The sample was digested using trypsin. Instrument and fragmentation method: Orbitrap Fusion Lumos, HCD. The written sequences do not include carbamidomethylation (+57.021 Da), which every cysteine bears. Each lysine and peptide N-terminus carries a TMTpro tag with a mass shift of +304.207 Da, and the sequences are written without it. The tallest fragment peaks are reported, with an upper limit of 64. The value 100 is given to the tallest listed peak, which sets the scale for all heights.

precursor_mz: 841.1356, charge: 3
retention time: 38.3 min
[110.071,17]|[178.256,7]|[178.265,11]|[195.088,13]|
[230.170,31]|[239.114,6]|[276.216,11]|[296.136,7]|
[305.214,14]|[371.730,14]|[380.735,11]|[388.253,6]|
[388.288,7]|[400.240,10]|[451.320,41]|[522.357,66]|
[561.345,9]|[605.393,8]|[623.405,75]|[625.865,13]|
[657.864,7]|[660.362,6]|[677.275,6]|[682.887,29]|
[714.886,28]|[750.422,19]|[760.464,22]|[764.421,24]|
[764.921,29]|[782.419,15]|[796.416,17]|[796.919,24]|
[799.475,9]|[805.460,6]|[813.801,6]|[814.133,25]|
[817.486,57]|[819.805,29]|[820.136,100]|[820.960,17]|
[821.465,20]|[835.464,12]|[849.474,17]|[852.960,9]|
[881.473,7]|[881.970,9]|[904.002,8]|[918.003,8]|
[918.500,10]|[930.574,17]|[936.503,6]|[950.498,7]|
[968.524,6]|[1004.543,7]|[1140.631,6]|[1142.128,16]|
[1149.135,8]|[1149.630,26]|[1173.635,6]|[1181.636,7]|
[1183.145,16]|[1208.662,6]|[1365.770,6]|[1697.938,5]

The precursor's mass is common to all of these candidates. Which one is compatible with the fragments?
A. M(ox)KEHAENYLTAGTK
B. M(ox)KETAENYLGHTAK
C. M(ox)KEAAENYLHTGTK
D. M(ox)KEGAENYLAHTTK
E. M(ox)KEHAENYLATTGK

Choice B (M(ox)KETAENYLGHTAK).

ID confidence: 99%
Fragment assignments: imm(H) (110.071) | GHT internal (296.136) | tag ion (305.214) | y4-H2O^2 (371.730) | y4^2 (380.735) | y5-H2O^2 (400.240) | y1 (451.320) | y2 (522.357) | y3-H2O (605.393) | y3 (623.405) | b6^2 (657.864) | b7^2 (714.886) | y4 (760.464) | b8^2 (796.416) | b8^2 M+1 (796.919) | y5-H2O (799.475) | y5 (817.486) | precursor-CH4SO^3 (819.805) | precursor-NH3^3 (835.464) | b9^2 (852.960) | b10^2 (881.473) | b10^2 M+1 (881.970) | y6 (930.574) | b10-CH4SO (1697.938)